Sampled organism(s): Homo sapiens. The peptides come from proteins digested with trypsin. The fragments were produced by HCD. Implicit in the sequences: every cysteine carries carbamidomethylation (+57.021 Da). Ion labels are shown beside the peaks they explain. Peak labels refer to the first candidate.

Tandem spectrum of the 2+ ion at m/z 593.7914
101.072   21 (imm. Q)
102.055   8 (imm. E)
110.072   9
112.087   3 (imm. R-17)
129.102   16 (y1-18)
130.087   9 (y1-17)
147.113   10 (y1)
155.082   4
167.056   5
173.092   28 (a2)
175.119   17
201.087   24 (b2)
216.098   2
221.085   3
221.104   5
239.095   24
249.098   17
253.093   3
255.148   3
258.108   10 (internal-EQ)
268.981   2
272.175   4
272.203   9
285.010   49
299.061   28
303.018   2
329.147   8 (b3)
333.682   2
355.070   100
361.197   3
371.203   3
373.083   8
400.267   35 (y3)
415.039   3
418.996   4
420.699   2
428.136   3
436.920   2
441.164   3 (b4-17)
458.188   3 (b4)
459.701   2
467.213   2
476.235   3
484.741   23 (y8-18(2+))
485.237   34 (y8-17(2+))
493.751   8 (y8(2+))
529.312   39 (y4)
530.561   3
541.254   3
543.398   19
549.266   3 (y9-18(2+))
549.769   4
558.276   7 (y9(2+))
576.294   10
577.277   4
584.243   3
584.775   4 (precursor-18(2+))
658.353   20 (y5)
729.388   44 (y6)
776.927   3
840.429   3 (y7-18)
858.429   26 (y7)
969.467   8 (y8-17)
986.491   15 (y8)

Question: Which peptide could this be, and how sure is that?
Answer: AEQEAEEPRK
Confidence: 99%

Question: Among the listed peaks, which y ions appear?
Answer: y1, y3, y4, y5, y6, y7, y8 and y9.

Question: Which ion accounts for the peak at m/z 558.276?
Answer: The ion observed at m/z 558.276 is y9(2+). It represents the last 9 residues (EQEAEEPRK), charge 2+.

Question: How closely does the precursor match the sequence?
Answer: Compared with the calculated m/z (593.7886), the error amounts to +4.8 ppm.

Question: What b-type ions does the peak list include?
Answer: b2, b3 and b4.